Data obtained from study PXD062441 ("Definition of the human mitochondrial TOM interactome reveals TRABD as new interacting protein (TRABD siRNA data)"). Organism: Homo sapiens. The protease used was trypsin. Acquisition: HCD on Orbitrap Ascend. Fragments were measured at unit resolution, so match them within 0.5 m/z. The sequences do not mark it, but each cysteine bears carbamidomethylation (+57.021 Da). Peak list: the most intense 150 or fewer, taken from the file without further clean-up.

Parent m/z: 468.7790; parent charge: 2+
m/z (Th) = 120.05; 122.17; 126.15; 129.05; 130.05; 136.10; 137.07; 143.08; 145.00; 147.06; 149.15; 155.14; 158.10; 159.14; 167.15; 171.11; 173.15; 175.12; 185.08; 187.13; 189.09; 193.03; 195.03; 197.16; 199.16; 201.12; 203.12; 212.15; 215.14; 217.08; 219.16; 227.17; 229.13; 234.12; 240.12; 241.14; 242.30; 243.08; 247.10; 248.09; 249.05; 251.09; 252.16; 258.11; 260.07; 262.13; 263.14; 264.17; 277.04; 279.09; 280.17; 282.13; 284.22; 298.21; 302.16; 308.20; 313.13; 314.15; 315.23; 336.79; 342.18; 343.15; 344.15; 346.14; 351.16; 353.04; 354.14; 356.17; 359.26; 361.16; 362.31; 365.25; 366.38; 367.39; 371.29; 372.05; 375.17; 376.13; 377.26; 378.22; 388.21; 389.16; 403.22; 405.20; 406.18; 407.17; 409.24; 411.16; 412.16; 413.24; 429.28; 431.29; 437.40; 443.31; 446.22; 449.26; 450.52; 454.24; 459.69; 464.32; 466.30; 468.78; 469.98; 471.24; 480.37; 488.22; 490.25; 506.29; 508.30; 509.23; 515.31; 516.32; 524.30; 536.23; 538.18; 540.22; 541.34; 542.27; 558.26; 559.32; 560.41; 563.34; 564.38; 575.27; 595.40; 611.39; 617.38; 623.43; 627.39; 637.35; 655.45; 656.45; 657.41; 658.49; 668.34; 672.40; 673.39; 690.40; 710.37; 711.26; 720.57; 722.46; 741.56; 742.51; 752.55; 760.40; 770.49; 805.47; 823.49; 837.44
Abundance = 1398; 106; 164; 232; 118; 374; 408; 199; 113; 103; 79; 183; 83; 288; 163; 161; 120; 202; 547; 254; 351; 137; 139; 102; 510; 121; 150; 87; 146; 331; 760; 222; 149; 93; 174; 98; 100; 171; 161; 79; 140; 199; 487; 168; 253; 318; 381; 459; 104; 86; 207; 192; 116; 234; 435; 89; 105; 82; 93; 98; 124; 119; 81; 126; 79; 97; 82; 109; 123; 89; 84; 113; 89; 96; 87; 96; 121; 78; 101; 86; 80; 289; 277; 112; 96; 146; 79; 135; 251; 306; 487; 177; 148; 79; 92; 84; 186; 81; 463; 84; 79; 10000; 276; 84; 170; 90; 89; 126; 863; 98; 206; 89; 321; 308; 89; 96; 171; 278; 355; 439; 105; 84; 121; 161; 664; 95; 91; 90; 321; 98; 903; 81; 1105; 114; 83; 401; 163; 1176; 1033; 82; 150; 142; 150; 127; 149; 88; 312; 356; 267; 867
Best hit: LR(+10.01)VEFPR(+10.01) (very strong, 99%)
Modifications: a heavy SILAC label on R2 and a heavy SILAC label on R7
Elemental formula: C30[13C]12H69N5[15N]8O10
Error: -2.3 ppm
Matched intensity: 22%
Cleavages seen: 6 of 6
Precursor neutral mass: 935.543 Da
Order not shown by the fragments: none
Annotation: 120.05 imm. F, 657.41 y(5), 655.45 b(5), 508.30 b(4), 185.08 y(1), 429.28 y(3), 252.16 a(2), 459.69 precursor-H2O²⁺, 264.17 y(2)-H2O, 263.14 b(2)-NH3, 805.47 y(6)-H2O, 558.26 y(4), 262.13 b(2)-H2O, 823.49 y(6), 280.17 b(2), 282.13 y(2), 167.15 y(1)-H2O, 658.49 y(5) isotope, 637.35 b(5)-H2O, 509.23 b(4) isotope, 490.25 b(4)-H2O, 656.45 b(5) isotope